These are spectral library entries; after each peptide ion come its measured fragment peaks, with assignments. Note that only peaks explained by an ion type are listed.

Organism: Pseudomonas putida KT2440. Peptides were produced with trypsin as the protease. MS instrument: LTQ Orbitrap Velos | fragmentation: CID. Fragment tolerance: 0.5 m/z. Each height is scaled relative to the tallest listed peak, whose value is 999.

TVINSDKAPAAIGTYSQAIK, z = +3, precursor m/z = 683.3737
490.29 224 b(10)-H2O++
534.87 648 b(11)++
546.33 343 y(5)
591.49 681 b(12)++
620.19 414 b(13)++
709.38 311 y(6)
795.54 168 b(16)++
810.50 395 y(7)
811.52 207 y(7) iso1
829.40 193 b(8)
859.61 349 b(17)++
867.46 999 y(8)
868.44 609 y(8) iso1
895.16 191 b(18)++
924.70 340 y(18)++
951.75 599 b(19)++
962.53 169 y(9)-H2O
1068.53 351 b(11)
Reliability: 90%

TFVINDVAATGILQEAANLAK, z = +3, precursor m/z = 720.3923
445.36 524 y(4)
446.36 218 y(4) iso1
479.41 235 y(9)++
516.32 624 y(5)
517.35 215 y(5) iso1
536.31 425 y(10)++ or b(11)-H2O++
575.35 181 b(5)
587.33 785 y(6)
588.36 253 y(6) iso1
601.70 322 b(12)++
614.99 281 y(12)++
658.49 346 b(13)++
787.25 317 b(15)++
789.54 244 b(7)
822.63 420 b(16)++
827.52 282 y(8)-NH3
844.52 999 y(8)
845.45 368 y(8) iso1
850.04 218 y(17)++
858.16 296 b(17)++
860.52 221 b(8)
897.63 179 y(18)-H2O++
906.60 559 y(18)++
931.48 251 b(9)
956.22 866 y(19)++
971.77 814 b(19)++
1032.46 205 b(10)
1071.52 186 b(11)-H2O
1089.54 314 b(11)
1202.64 295 b(12)
1203.64 256 b(12) iso1
1315.80 168 b(13)
Reliability: 99%

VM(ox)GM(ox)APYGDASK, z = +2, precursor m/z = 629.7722
247.22 98 b(2)
423.21 106 a(4)
451.17 76 b(4)
477.31 164 y(5)
522.18 154 b(5)
580.10 347 y(11)++
591.22 112 a(6)
737.37 804 y(7)
738.34 240 y(7) iso1
782.19 109 b(7)
783.36 46 b(7) iso1
808.42 412 y(8)
809.41 144 y(8) iso1
955.46 82 y(9)
1012.41 999 y(10)
1013.41 380 y(10) iso1
Reliability: 99%

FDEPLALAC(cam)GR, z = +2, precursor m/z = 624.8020
263.20 212 b(2)
392.26 417 y(3) or b(3)
429.45 312 y(8)++
463.23 904 y(4)
464.25 160 y(4) iso1
576.29 678 y(5)
577.29 204 y(5) iso1
647.35 415 y(6)
648.33 150 y(6) iso1
673.36 223 b(6)
760.41 133 y(7)
786.41 331 b(7)
857.49 999 y(8)
858.43 398 y(8) iso1
986.52 140 y(9)
Reliability: 99%